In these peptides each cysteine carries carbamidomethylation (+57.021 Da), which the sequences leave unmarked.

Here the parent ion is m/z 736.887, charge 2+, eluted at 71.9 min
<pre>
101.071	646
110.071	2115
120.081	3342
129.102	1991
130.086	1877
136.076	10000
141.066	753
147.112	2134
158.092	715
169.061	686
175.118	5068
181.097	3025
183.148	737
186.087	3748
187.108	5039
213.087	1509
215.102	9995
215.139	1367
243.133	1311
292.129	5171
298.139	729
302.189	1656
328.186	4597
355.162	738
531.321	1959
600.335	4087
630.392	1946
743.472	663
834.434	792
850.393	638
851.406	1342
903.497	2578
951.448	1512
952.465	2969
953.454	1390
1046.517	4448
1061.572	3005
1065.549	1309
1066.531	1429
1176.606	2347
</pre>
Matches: {"DVIVPDFSPAEGVK": 0.90}
Mods: none; Calculated monoisotopic mass: 1471.7559 Da; Cleavages seen: 6 of 13; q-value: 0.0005; Source protein: E1 ubiquitin-activating enzyme (hUba1, B7G3Z1); Taxon: Phaeodactylum tricornutum
Ions assigned: Imm-F 120.08, y1-H2O 129.10, y1-NH3 130.09, y1 147.11, a2 187.11, b2 215.10, int PAE 298.14, b3 328.19, int PAEG 355.16, y6 600.34, y8 834.43, y10 1046.52

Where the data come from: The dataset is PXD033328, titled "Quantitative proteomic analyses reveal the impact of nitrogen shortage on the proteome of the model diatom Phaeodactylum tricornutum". Sample organism: Phaeodactylum tricornutum. Proteolysis: trypsin. Recorded with HCD fragmentation (instrument: Q Exactive HF).